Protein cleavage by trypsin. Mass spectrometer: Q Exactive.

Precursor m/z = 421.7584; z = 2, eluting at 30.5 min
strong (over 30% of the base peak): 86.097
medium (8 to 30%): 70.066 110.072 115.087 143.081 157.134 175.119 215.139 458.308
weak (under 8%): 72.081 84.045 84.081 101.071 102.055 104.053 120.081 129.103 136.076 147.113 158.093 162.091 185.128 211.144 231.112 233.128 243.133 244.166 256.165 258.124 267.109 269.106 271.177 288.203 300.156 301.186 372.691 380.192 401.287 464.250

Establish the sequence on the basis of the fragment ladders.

The precursor ion (m/z 421.7584, charge 2+) has a neutral mass of 841.502 Da.

Stepping through the y ions from the C-terminus, beginning from water plus a proton (19.018):
y1 175.119: +156.101 = R
y2 288.203: +113.084 = L/I
y3 401.287: +113.084 = L/I
y4 458.308: +57.021 = G
From the last y ion to the intact peptide (MH+): 384.20 = a stretch of undetermined residues

Starting from a proton (1.007), the b series reads from the N-terminus:
b2 143.081: +142.074 = possibly A + A
b3 256.165: +113.084 = L/I

b 256.165 plus y 458.308 differs from the neutral mass plus two protons by 129.04 = E

Result: [142.074]LEGLLR, incomplete where a mass is shown. L stands for leucine or isoleucine, which have the same mass.

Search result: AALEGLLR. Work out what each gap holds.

142.074 = AA (calculated 142.074)
Total: 841.502 Da calculated, 841.502 Da from the precursor.

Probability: 98%
Labelled peaks: 175.119 -> y1, 288.203 -> y2, 401.287 -> y3, 458.308 -> y4, 143.081 -> b2, 256.165 -> b3, 158.093 -> y1-NH3, 271.177 -> y2-NH3, 115.087 -> a2, 157.134 -> int AL-CO, 185.128 -> int AL, 215.139 -> int LE-CO, 243.133 -> int LE, 300.156 -> int LEG, 84.045 -> imm. E-H2O, 86.097 -> imm. L/I, 102.055 -> imm. E